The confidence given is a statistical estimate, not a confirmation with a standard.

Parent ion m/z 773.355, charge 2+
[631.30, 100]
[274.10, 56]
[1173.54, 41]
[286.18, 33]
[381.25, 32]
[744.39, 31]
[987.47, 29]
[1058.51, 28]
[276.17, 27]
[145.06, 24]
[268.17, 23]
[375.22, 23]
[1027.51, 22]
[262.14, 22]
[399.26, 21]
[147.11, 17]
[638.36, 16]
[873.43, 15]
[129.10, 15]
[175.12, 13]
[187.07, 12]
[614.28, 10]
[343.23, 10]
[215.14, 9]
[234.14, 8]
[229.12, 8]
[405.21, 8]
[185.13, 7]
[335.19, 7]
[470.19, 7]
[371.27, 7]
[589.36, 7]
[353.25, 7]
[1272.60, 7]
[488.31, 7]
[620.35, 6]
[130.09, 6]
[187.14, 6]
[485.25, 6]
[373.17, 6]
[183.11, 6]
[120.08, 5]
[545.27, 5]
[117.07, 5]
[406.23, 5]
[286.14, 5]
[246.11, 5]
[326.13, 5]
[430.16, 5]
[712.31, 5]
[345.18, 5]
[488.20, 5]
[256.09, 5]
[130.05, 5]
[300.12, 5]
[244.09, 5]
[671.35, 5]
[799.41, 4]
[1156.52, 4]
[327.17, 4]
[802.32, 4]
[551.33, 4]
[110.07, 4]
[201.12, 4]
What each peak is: y1 at 175.12 | y2 at 276.17 | y3 at 405.21 | y5 at 631.30 | y6 at 744.39 | y7 at 873.43 | y8 at 987.47 | y9 at 1058.51 | y10 at 1173.54 | y11 at 1272.60 | b2 at 145.06 | b3 at 274.10 | b4 at 373.17 | b5 at 488.20 | b8 at 802.32 | y5-NH3 at 614.28 | y10-NH3 at 1156.52 | b3-H2O at 256.09 | b5-H2O at 470.19 | a2 at 117.07 | a3 at 246.11 | a4 at 345.18 | int. GE at 187.07 | int. EV-CO at 201.12 | int. EV at 229.12 | int. NE at 244.09 | int. GEV at 286.14 | int. DANE at 430.16
Hits: {"SGEVDANEIPEETR": 0.99}
Mods: none
Elemental formula: C62H100N18O28
Matched intensity: 55%
Backbone bonds with an ion: 11 of 13
Order not shown by the fragments: S1-G2, P10-E11

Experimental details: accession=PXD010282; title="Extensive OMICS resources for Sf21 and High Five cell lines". Species listed for the study: Spodoptera frugiperda and Trichoplusia ni. The digestion used trypsin. Charge deconvolution was applied to those fragments whose charge was readable.